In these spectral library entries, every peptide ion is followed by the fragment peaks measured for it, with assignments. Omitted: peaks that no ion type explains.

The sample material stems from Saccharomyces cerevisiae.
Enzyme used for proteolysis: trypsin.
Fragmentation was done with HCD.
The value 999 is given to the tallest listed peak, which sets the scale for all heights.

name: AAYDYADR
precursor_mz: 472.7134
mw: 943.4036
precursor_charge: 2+
#m/z (Th)	INTENSITY	assignment
115.0874	36	a2
136.0767	999	Imm-Y
143.0826	16	b2
175.1206	28	y1
361.1873	13	y3
524.2517	42	y4
639.2800	36	y5
802.3476	25	y6
Est. probability: 98%